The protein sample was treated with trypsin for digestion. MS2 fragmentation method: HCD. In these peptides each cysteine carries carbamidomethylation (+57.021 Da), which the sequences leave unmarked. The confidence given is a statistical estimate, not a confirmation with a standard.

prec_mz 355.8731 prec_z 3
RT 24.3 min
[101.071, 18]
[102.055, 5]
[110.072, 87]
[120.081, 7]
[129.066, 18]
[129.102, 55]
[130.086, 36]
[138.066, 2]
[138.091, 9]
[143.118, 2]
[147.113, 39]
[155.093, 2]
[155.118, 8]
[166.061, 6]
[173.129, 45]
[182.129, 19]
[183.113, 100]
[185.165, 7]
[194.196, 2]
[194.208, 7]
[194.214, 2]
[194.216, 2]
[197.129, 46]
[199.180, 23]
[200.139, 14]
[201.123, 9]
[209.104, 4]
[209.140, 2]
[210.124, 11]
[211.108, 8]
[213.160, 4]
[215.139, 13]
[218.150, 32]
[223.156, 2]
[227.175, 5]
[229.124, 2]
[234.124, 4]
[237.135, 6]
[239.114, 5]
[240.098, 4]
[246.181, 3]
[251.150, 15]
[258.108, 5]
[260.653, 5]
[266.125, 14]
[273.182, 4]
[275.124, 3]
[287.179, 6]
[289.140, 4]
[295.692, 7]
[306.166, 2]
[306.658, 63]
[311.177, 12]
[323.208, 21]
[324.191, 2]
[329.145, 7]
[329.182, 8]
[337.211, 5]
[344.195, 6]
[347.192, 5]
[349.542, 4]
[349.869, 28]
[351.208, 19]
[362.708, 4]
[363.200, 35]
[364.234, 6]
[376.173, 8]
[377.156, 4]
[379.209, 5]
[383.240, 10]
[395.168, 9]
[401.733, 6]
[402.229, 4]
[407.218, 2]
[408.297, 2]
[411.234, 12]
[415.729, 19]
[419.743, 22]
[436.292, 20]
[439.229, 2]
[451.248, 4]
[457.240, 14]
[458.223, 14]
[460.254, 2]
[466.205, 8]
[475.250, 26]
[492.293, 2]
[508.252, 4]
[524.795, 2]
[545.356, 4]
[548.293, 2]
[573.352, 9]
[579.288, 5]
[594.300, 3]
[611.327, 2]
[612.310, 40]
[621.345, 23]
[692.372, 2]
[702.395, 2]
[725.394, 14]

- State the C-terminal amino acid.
  Lysine, i.e. K.

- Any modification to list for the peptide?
  Yes. To be listed: deamidation on Q7.

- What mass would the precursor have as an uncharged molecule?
  1064.597 Da, which is the difference m/z − 1.00728 multiplied by 3.

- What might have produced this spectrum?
  QVLLHQQ(deam)AK
Posterior probability: 0.95
Next best: nothing close

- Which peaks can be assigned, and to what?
  a1: 101.07
immonium H: 110.07
y1-H2O: 129.10
y1-NH3: 130.09
y1: 147.11
internal VL-CO: 185.17
internal LL-CO: 199.18
a2: 200.14
y2-NH3: 201.12
b2-H2O: 210.12
b2-NH3: 211.11
internal VL: 213.16
y2: 218.15
internal LH-CO: 223.16
internal LL: 227.18
internal LH: 251.15
internal QQ(deam): 258.11
internal HQ: 266.13
b5-H2O(2+): 287.18
y5(2+): 306.66
b3-H2O: 323.21
b3-NH3: 324.19
internal QQ(deam)A: 329.15
y3-H2O: 329.18
y3: 347.19
precursor-H2O(3+): 349.87
b6-H2O(2+): 351.21
y6(2+): 363.20
internal LLH: 364.23
internal LHQ: 379.21
internal HQQ(deam): 395.17
y7-NH3(2+): 411.23
b7-H2O(2+): 415.73
y7(2+): 419.74
b4-H2O: 436.29
b8-H2O(2+): 451.25
y4-H2O: 457.24
y4-NH3: 458.22
b8(2+): 460.25
internal HQQ(deam)A: 466.21
y4: 475.25
internal LLHQ: 492.29
internal LHQQ(deam): 508.25
b5-H2O: 573.35
y5: 612.31
b6-NH3: 702.40
y6: 725.39

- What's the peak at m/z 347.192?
  m/z 347.192, ion y3, the last 3 residues (QAK), charge 1+.

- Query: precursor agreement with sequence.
  The error is -0.3 ppm, given a calculated m/z of 355.8732.

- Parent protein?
  Lactotransferrin (LTF, P02788), residues 630 to 638.

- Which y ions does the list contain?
  y1, y2, y3, y4, y5, y6 and y7.